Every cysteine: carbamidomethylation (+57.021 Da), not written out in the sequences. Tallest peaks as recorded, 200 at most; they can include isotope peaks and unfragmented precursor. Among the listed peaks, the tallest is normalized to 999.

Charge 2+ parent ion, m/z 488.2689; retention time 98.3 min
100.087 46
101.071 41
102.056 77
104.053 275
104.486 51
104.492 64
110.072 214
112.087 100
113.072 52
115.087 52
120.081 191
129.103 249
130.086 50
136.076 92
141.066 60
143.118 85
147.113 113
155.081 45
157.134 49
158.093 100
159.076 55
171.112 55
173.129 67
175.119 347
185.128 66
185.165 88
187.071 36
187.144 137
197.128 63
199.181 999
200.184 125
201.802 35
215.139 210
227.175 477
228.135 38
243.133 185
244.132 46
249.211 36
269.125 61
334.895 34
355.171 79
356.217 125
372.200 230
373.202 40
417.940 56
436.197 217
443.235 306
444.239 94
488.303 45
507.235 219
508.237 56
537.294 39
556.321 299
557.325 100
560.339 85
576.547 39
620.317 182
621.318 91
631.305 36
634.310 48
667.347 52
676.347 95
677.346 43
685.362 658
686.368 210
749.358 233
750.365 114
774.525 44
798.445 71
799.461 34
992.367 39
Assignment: LLELAGGM(ox)R
Confidence: 99%
Mods: oxidation on M8
Precursor mass error: +1.4 ppm
Measured neutral mass: 974.523 Da
Order taken from the database: G6-M8
Explained peaks:
102.06: Imm-E
104.05: Imm-M
112.09: Imm-R-NH3
158.09: y1-NH3
175.12: y1
199.18: a2
200.18: a2 M+1
227.18: b2
356.22: b3
372.20: y4-CH4SO
373.20: y4-CH4SO M+1
436.20: y4
443.24: y5-CH4SO
444.24: y5-CH4SO M+1
507.24: y5
508.24: y5 M+1
556.32: y6-CH4SO
557.33: y6-CH4SO M+1
620.32: y6
621.32: y6 M+1
685.36: y7-CH4SO
686.37: y7-CH4SO M+1
749.36: y7
750.37: y7 M+1
798.45: y8-CH4SO

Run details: The specimen is from Bordetella bronchiseptica. Recorded for this sample: material: cells; medium: Stainer-Scholte medium. The peptides come from proteins digested with trypsin. The instrument in this experiment was Q Exactive.